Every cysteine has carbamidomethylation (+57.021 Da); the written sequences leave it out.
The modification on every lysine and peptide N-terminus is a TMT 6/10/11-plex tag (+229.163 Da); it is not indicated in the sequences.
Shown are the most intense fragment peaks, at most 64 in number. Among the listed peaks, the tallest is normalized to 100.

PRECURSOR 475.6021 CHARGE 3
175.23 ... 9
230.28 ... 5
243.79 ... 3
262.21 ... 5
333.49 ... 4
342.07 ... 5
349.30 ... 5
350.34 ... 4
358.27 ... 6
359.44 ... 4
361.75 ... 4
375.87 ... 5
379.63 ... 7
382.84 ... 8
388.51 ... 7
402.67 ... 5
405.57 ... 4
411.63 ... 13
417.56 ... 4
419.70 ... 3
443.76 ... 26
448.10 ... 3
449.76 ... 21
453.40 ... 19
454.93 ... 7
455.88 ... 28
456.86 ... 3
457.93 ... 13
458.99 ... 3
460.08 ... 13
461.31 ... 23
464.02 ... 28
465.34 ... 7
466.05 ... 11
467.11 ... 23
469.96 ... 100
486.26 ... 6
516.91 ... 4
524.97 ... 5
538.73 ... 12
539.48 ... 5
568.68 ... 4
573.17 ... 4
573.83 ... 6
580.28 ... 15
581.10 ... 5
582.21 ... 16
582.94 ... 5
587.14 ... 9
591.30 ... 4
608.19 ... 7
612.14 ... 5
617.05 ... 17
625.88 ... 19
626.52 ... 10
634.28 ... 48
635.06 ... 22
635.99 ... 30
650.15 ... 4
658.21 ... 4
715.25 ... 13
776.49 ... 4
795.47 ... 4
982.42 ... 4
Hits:
1. GRPGIGATHSSR 99%
Molecular formula: C56[13C]4H102N21[15N]O18 | Calculated monoisotopic mass: 1423.7847 Da | Error: -0.2 ppm | Explained intensity: 36% | Backbone bonds with an ion: 8 of 11 | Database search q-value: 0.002 | Source protein: 40S ribosomal protein S15-3 (PAPYR_5395, A0ABQ8UHZ8) | Species: Paratrimastix pyriformis | Cleavage: one end was not made by the enzyme | Residues the ladder does not order: G1-R2, P3-I5
Explained peaks: y2 262.21, y4 486.26, y5 587.14, y6 658.21, y7 715.25, y7 2+ 358.27, y10 982.42, b9 2+ 538.73, b10 2+ 582.21, b11 2+ 625.88, b4-NH3 580.28, b8-H2O 2+ 461.31, b11-H2O 2+ 617.05, y1 or y3 2+ 175.23, prec-H2O 3+ 469.96, b4-NH3 iso1 581.10

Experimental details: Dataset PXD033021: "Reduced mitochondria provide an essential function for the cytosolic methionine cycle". The specimen is from Paratrimastix pyriformis. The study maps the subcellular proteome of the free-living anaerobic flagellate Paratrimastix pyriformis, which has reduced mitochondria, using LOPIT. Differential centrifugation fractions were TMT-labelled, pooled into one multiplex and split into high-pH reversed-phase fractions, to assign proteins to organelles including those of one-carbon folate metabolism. Recorded for this sample: material: cells; tmt channels: differential centrifugation subcellular fractions (LOPIT). Proteins were proteolysed with trypsin. The fragmentation method was CID, and the measurements were made on Orbitrap Fusion. MS2 resolution: low (0.5 m/z tolerance).